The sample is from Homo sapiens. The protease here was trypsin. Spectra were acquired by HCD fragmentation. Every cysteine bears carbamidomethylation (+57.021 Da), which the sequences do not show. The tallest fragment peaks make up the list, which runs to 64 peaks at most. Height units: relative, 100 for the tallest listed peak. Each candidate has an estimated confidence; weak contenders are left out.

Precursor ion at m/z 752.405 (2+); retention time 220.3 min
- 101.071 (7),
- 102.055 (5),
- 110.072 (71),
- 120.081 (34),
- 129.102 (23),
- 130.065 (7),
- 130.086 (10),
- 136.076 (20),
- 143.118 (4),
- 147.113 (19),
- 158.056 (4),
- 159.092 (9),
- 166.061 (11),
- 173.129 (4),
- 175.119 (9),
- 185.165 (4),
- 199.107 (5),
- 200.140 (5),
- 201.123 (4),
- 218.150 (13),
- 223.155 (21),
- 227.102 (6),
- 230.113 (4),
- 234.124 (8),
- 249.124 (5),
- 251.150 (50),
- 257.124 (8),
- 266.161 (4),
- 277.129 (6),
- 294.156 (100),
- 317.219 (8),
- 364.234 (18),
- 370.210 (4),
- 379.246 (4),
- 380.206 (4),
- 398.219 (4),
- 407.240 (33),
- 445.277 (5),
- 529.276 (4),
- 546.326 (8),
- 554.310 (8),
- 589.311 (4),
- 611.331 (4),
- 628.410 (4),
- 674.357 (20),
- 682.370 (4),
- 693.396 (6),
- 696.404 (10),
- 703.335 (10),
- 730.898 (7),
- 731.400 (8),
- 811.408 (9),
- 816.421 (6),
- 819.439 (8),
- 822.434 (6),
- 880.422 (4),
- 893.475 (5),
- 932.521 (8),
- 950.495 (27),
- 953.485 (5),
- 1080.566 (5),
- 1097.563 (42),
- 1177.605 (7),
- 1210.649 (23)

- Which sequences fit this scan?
  (+43.01)-IHLFGAEFTQVAK
Conf.: almost certain

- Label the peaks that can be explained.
  147.11 (y1) | 218.15 (y2) | 317.22 (y3) | 445.28 (y4) | 546.33 (y5) | 693.40 (y6) | 822.43 (y7) | 893.48 (y8) | 950.50 (y9) | 1097.56 (y10) | 1210.65 (y11) | 674.36 (y12^2) | 294.16 (b2) | 407.24 (b3) | 554.31 (b4) | 611.33 (b5) | 682.37 (b6) | 811.41 (b7) | 130.09 (y1-NH3) | 200.14 (y2-H2O) | 201.12 (y2-NH3) | 129.10 (a1) | 266.16 (a2) | 379.25 (a3) | 223.16 (internal HL-CO) | 230.11 (internal TQ) | 249.12 (internal FT) | 251.15 (internal HL) | 398.22 (internal HLF) | 101.07 (immonium Q) | 102.06 (immonium E) | 110.07 (immonium H) | 120.08 (immonium F)

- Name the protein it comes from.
  Rho GTPase-activating protein 29 (ARHGAP29, Q52LW3), residues 666 to 678.